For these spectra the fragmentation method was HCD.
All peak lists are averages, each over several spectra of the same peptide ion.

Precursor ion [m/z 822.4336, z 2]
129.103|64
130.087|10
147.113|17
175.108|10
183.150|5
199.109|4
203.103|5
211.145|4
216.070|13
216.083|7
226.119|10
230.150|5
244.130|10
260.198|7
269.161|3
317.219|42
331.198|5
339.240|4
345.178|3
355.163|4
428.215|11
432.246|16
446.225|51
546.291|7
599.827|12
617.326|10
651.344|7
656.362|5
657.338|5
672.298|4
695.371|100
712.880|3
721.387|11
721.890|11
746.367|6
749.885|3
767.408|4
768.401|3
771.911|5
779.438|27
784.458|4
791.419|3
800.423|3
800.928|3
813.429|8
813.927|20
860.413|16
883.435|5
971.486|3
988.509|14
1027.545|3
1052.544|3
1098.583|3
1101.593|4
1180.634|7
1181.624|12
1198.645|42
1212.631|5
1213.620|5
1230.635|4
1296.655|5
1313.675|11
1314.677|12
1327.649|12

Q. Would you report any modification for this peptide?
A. Yes (deamidation on N12).

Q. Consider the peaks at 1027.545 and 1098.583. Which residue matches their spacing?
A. Delta = 71.038; match: alanine (A) (residue mass 71.037).

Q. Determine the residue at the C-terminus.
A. Lysine (K)

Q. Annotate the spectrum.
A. 129.103 (y1-H2O), 130.087 (y1-NH3), 147.113 (y1), 175.108 (a2), 183.150 (int(PI-CO)), 203.103 (b2), 211.145 (int(PI)), 230.150 (int(TK)), 244.130 (int(KD)), 260.198 (y2), 317.219 (y3), 331.198 (b3), 339.240 (int(PIK)), 345.178 (int(TKD)), 428.215 (b4-H2O), 432.246 (y4), 446.225 (b4), 546.291 (y5), 599.827 (y11²⁺), 617.326 (y6), 656.362 (b6), 657.338 (y12²⁺), 712.880 (y13-NH3²⁺), 721.387 (y13²⁺), 721.890 (y13²⁺ M+1), 746.367 (y7), 771.911 (y14²⁺), 784.458 (b7), 813.429 (parent-H2O²⁺), 813.927 (parent-NH3²⁺), 860.413 (y8), 971.486 (y9-NH3), 988.509 (y9), 1027.545 (b9), 1098.583 (b10), 1101.593 (y10), 1180.634 (y11-H2O), 1181.624 (y11-NH3), 1198.645 (y11), 1212.631 (b11), 1213.620 (b11 M+1), 1296.655 (y12-NH3), 1313.675 (y12), 1314.677 (y12 M+1), 1327.649 (b12)

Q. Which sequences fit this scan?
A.
1. TTKDPIKNEANN[Deamidated]GLK (confidence 99%)

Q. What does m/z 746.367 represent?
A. m/z: 746.367 | Ion: y7 | Description: the last 7 residues (EANNGLK), charge 1+

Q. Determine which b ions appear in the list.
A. b2, b3, b4, b6, b7, b9, b10, b11 and b12.